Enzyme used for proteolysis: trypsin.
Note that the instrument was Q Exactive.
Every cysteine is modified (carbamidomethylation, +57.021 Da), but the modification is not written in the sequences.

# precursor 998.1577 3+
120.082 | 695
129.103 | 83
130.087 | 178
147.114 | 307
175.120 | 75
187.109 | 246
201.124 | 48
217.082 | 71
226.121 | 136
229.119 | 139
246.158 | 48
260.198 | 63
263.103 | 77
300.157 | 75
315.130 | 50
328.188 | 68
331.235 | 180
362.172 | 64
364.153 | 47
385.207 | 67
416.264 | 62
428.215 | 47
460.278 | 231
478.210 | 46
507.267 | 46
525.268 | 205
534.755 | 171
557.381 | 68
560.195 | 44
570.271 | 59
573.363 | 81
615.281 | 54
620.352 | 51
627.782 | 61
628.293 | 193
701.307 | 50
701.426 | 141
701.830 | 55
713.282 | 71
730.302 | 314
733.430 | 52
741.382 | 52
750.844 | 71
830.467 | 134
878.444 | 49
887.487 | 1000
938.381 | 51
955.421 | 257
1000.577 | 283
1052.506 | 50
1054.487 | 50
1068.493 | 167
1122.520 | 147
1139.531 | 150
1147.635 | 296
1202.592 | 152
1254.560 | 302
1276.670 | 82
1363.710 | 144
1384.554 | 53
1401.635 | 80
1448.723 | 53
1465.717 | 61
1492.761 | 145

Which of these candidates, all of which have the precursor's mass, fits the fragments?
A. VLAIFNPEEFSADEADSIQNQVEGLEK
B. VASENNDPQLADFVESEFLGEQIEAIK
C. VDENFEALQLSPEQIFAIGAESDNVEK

B
Ion types: b and y; matched: 1 for A, 20 for B and 1 for C.

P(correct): 99%
Annotated peaks: {"Imm-F": 120.08, "y1-H2O": 129.10, "y1-NH3": 130.09, "y1": 147.11, "VE-CO internal": 201.12, "SE internal": 217.08, "PQ internal": 226.12, "VE internal": 229.12, "y2": 260.20, "DF internal": 263.10, "LAD internal": 300.16, "GEQ internal": 315.13, "y3": 331.24, "DFV internal": 362.17, "SEF internal": 364.15, "QLAD internal": 428.22, "y4": 460.28, "PQLAD internal": 525.27, "y5": 573.36, "b6": 615.28, "y6": 701.43, "b7-NH3": 713.28, "b7": 730.30, "y7": 830.47, "y8": 887.49, "b9-NH3": 938.38, "b9": 955.42, "y9": 1000.58, "b10": 1068.49, "b11-NH3": 1122.52, "b11": 1139.53, "y10": 1147.64, "b12": 1254.56, "y11": 1276.67, "y12": 1363.71, "b13": 1401.64, "y13": 1492.76}